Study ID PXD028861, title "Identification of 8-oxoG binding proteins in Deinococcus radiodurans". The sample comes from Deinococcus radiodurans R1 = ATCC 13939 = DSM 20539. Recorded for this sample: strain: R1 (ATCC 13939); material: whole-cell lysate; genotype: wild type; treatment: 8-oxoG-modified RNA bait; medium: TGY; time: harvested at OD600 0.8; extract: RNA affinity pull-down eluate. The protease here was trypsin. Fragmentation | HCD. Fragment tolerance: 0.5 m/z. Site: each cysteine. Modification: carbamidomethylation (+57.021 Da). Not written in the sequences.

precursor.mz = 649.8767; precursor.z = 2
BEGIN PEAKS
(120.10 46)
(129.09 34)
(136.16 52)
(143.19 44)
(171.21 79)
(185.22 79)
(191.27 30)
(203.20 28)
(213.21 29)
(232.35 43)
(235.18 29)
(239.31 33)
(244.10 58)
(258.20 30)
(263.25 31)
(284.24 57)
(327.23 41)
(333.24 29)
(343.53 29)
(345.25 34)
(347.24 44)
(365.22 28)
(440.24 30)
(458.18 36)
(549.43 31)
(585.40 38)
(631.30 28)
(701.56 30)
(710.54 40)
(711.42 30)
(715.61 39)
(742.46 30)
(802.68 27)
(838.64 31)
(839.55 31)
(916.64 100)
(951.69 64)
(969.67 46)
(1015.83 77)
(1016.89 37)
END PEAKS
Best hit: VAIVNSAWITPK (99%)
Mods: none
Theoretical neutral mass: 1297.7394 Da
Error: -0.4 ppm
Explained intensity: 41%
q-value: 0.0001
Precursor neutral mass: 1297.739 Da
Annotated peaks: y1-H2O = 129.09; a2 = 143.19; b2 = 171.21; y2 = 244.10; b3 = 284.24; y3 = 345.25; b4-H2O = 365.22; y4-H2O = 440.24; y4 = 458.18; y6 = 715.61; y7 = 802.68; y8 = 916.64; y9 = 1015.83; y9 13C = 1016.89